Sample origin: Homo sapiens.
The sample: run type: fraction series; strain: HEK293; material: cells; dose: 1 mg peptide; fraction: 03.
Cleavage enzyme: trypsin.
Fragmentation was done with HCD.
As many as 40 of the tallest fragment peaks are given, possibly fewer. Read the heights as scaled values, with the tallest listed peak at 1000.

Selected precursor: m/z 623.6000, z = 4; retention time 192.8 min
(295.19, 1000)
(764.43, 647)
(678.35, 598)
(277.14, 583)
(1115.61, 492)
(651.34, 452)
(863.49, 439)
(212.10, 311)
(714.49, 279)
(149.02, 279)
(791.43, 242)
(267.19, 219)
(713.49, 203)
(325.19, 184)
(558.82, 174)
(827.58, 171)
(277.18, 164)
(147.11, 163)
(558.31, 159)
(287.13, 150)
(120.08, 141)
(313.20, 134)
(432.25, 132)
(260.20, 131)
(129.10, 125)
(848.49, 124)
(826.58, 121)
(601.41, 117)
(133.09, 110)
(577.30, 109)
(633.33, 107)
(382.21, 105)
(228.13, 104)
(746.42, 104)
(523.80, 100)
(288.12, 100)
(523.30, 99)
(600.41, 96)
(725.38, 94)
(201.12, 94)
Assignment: HTILADIVISAAGIPNLITADMIK isolated at M+1
Match probability: 0.90
Modifications: none | From protein: Bifunctional methylenetetrahydrofolate dehydrogenase/cyclohydrolase, mitochondrial (MTHFD2, P13995) | Residues: 243-266 | Taxon: Homo sapiens | Neutral mass: 2490.371 Da (M+1 peak)
Fragment assignments: 129.10 [y1-H2O+] | 147.11 [y1+] | 201.12 [int IS] | 212.10 [int PN] | 228.13 [int NL] | 260.20 [y2+] | 287.13 [int SAAG] | 288.12 [int TAD] | 325.19 [int IPN] | 382.21 [int GIPN] | 432.25 [b8++] | 523.30 [b10-H2O++] | 523.80 [b10-H2O++ M+1] | 558.31 [y10++] | 558.82 [b11-H2O++] | 577.30 [y5+] | 633.33 [b6-H2O+] | 651.34 [b6+] | 678.35 [y6+] | 746.42 [b7-H2O+] | 764.43 [b7+] | 791.43 [y7+] | 863.49 [b8+] | 1115.61 [y10+]